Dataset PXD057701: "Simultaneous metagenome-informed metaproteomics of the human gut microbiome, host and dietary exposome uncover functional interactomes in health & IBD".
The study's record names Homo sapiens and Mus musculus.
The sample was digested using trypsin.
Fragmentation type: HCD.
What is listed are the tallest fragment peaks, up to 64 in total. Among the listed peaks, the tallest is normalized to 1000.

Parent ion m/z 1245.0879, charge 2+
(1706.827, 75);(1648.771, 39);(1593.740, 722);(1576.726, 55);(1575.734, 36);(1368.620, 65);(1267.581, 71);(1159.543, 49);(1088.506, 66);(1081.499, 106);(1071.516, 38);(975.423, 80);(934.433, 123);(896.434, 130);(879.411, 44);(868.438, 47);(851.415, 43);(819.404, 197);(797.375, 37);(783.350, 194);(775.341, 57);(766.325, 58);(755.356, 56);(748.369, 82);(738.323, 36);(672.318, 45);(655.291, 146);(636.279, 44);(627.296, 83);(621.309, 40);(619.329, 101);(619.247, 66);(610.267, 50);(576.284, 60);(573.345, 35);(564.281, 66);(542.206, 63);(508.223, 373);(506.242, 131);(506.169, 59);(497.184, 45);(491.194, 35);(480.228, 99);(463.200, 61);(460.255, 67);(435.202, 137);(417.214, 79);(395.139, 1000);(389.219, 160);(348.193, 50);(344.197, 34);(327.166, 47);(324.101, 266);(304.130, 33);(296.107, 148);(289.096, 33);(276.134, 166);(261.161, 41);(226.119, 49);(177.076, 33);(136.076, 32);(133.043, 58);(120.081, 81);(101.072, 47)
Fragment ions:
435.20 → y3+
506.24 → y4+
619.33 → y5+
748.37 → y6+
819.40 → y7+
934.43 → y8+
1081.50 → y9+
1267.58 → y10+
1368.62 → y11+
1593.74 → y13+
797.38 → y13++
1706.83 → y14+
324.10 → b2+
395.14 → b3+
508.22 → b4+
655.29 → b5+
783.35 → b6+
896.43 → b7+
1575.73 → y13-H2O+
1576.73 → y13-NH3+
766.33 → b6-NH3+
879.41 → b7-NH3+
133.04 → a1+
296.11 → a2+
480.23 → a4+
627.30 → a5+
755.36 → a6+
868.44 → a7+
226.12 → int PQ
261.16 → int LF
276.13 → int FQ
289.10 → int C(cam)Q
327.17 → int PQT
348.19 → int YAL
389.22 → int LFQ
460.26 → int ALFQ
775.34 → int PQTWFD
101.07 → imm. Q
120.08 → imm. F
136.08 → imm. Y
Candidate peptides: {"C(cam)YALFQIPQTWFDAELAC(cam)QK": "99%"}
Theoretical neutral mass: 2488.1555 Da; Precursor mass error: +2.3 ppm; Explained intensity: 82%; Backbone bonds with an ion: 15 of 19; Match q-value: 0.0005; Source protein: Regenerating islet-derived protein 3-beta (Reg3b, P35230); Species: Mus musculus; Specificity: one end was not made by the enzyme; Order not shown by the fragments: C1-Y2, P8-Q9, C18-K20